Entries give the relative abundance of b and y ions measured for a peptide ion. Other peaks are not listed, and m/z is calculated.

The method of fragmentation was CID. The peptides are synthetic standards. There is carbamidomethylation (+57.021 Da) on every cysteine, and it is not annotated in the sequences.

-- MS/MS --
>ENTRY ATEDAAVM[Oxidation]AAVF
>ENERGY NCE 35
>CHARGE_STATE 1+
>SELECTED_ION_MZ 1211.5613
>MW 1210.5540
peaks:
1046.482|999 (b11)
947.414|400 (b10)
876.377|120 (b9)
805.340|60 (b8)
658.304|30 (b7)
554.264|20 (y5)
559.236|20 (b6)
653.333|20 (y6)
724.370|10 (y7)
910.434|10 (y9)
1039.476|10 (y10)
1140.524|10 (y11)

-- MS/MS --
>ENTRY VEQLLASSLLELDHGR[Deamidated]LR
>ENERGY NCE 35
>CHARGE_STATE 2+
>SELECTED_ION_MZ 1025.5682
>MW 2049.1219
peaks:
996.522|999 (y8)
639.369|779 (y5)
1396.754|579 (y12)
754.395|539 (y6)
1109.606|490 (y9)
867.480|480 (y7)
1183.657|410 (b11)
1467.791|390 (y13)
502.310|370 (y4)
911.513|360 (y16²⁺)
1054.614|350 (b10)
1309.722|350 (y11)
1548.827|290 (b14)
1222.690|260 (y10)
611.849|180 (y10²⁺)
941.530|180 (b9)
1296.741|180 (b12)
654.382|150 (b6)
790.941|140 (y14²⁺)
847.483|130 (y15²⁺)
1876.017|130 (b17)
470.261|120 (b4)
881.970|120 (b16²⁺)
583.345|110 (b5)
1411.768|100 (b13)
357.177|90 (b3)
1580.875|90 (y14)
734.399|80 (y13²⁺)
1605.848|70 (b15)
555.307|60 (y9²⁺)
828.446|60 (b8)
976.034|60 (y17²⁺)
774.917|50 (b14²⁺)
938.512|50 (b17²⁺)
1762.933|50 (b16)
655.365|30 (y11²⁺)
1693.960|30 (y15)
445.288|20 (y3)
698.881|20 (y12²⁺)
741.414|20 (b7)
288.203|10 (y2)

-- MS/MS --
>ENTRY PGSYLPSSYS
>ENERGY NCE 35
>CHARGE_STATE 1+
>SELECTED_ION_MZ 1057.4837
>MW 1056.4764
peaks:
540.230|999 (y5)
952.441|330 (b9)
518.261|290 (b5)
653.314|190 (y6)
789.378|110 (b8)
405.177|70 (b4)
615.314|70 (b6)
702.346|70 (b7)
816.377|30 (y7)
356.145|20 (y3)
443.177|20 (y4)
903.409|20 (y8)
960.431|10 (y9)

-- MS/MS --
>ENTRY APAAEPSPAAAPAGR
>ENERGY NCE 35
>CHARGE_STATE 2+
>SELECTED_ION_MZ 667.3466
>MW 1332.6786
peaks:
894.479|999 (y10)
440.214|270 (b5)
710.394|110 (y8)
400.230|100 (y4)
1023.522|100 (y11)
631.828|80 (y14²⁺)
240.134|60 (b3)
934.463|60 (b11)
471.267|50 (y5)
1094.559|50 (y12)
311.171|40 (b4)
624.299|40 (b7)
355.701|30 (y8²⁺)
447.743|30 (y10²⁺)
542.305|30 (y6)
797.426|30 (y9)
863.426|30 (b10)
1165.596|30 (y13)

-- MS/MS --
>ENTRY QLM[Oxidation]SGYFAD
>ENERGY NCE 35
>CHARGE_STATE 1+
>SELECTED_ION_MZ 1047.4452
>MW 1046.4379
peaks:
914.408|999 (b8)
843.371|899 (b7)
696.302|437 (b6)
806.303|300 (y7)
659.267|137 (y6)
515.214|50 (y4)
476.217|37 (b4)
533.239|25 (b5)
919.387|25 (y8)
389.185|12 (b3)

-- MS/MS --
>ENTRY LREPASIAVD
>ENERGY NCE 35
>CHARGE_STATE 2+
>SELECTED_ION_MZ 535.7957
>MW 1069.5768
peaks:
469.277|999 (b9²⁺)
838.478|350 (b8)
419.743|340 (b8²⁺)
767.441|130 (b7)
504.266|80 (y5)
233.113|70 (y2)
304.150|40 (y3)
567.325|30 (b5)
654.357|30 (b6)
270.192|20 (b2)
384.224|20 (b7²⁺)
417.234|20 (y4)
801.399|20 (y8)
399.235|10 (b3)
672.356|10 (y7)

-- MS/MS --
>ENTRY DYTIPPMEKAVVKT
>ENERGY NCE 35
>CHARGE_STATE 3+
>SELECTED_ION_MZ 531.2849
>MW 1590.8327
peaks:
550.313|999 (y10²⁺)
657.378|968 (y12²⁺)
606.855|198 (y11²⁺)
279.098|177 (b2)
380.145|83 (b3)
493.229|83 (b4)
501.786|21 (y9²⁺)
517.334|21 (y5)
736.895|21 (b13²⁺)
687.335|10 (b6)

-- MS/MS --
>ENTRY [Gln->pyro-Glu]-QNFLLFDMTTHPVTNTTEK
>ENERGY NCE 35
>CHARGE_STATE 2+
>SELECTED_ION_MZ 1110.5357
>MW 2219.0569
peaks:
889.463|999 (y8)
486.235|380 (b4)
599.319|310 (b5)
1026.521|280 (y9)
1474.684|250 (y13)
1359.657|230 (y12)
373.151|220 (b3)
1228.617|220 (y11)
1621.753|200 (y14)
693.341|160 (y6)
867.922|150 (y15²⁺)
1127.569|150 (y10)
1331.609|140 (b11)
746.387|130 (b6)
811.380|120 (y14²⁺)
861.414|100 (b7)
1527.730|90 (b13)
680.332|80 (y12²⁺)
871.914|80 (b15²⁺)
924.464|70 (y16²⁺)
1093.502|70 (b9)
592.294|50 (y5)
992.455|50 (b8)
1734.837|50 (y15)
478.251|40 (y4)
792.410|40 (y7)
737.846|30 (y13²⁺)
377.203|20 (y3)
997.998|20 (y17²⁺)
1628.778|20 (b14)
1742.821|20 (b15)
513.764|10 (y9²⁺)
614.812|10 (y11²⁺)
1843.868|10 (b16)

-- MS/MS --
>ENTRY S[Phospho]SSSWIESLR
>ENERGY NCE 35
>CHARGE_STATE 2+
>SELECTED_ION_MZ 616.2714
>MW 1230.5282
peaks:
504.278|999 (y4)
375.235|649 (y3)
803.441|170 (y6)
288.203|120 (y2)
728.265|110 (b6)
857.308|110 (b7)
1057.424|110 (b9)
175.119|40 (y1)
402.224|30 (y6²⁺)
429.102|20 (b4)
532.772|20 (y9²⁺)
944.340|20 (b8)
489.256|10 (y8²⁺)
890.473|10 (y7)

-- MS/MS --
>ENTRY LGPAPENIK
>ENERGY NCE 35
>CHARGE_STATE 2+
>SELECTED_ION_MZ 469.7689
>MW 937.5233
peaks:
384.716|999 (y7²⁺)
600.335|440 (y5)
413.227|200 (y8²⁺)
339.203|110 (b4)
768.425|80 (y7)
671.372|50 (y6)
825.446|50 (y8)
171.113|20 (b2)
268.166|20 (b3)
300.671|10 (y5²⁺)
792.425|10 (b8)

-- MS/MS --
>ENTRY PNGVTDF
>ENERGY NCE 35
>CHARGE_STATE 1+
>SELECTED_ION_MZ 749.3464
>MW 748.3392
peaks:
584.267|999 (b6)
368.193|380 (b4)
469.241|190 (b5)
269.124|140 (b3)
538.251|80 (y5)
382.161|50 (y3)
652.294|50 (y6)
212.103|20 (b2)
281.113|20 (y2)
481.229|10 (y4)

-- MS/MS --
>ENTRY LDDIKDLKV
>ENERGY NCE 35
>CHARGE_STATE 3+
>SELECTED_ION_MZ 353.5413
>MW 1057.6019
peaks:
473.266|999 (y8²⁺)
344.145|460 (b3)
415.753|210 (y7²⁺)
474.292|180 (y4)
471.269|160 (b8²⁺)
358.239|80 (y6²⁺)
229.118|70 (b2)
359.265|60 (y3)
118.086|30 (y1)
301.697|30 (y5²⁺)
407.221|30 (b7²⁺)
602.387|30 (y5)
246.181|20 (y2)
293.166|20 (b5²⁺)
457.229|20 (b4)
700.351|10 (b6)